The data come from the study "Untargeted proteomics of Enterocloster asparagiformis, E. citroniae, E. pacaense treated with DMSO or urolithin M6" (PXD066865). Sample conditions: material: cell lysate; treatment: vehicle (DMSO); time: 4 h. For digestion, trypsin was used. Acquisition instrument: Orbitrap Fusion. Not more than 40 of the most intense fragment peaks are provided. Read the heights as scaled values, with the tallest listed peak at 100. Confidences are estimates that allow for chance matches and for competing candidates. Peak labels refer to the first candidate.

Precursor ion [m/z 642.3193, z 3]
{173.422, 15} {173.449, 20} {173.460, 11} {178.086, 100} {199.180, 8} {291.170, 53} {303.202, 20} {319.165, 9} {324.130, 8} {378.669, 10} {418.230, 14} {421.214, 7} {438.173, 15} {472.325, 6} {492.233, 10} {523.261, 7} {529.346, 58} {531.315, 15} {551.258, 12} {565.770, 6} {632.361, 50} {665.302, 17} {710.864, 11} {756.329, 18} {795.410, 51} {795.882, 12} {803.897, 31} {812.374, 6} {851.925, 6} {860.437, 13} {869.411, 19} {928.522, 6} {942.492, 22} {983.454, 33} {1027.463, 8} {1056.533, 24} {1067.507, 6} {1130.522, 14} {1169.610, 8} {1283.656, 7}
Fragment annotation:
- 303.20: y3 +GVK
- 418.23: y4 +D
- 531.32: y5 +I
- 632.36: y6 +T
- 942.49: y8 +FY
- 1056.53: y9 +N
- 1169.61: y10 +I
- 1283.66: y11 +N
- 710.86: y12²⁺ +H
- 803.90: y14²⁺ +AD
- 860.44: y15²⁺ +I
- 319.17: b2 +(ac)-YI
- 756.33: b6
- 378.67: b6²⁺
- 869.41: b7 +I
- 983.45: b8 +N
- 492.23: b8²⁺
- 1130.52: b9 +F
- 565.77: b9²⁺
- 851.93: y15-NH3²⁺
- 178.09: a1
- 291.17: a2
- 324.13: int. ADH
- 438.17: int. ADHN
Candidate: (ac)-YIADHNINFYTIDGVK
Certainty: medium
Observed mass: 1923.936 Da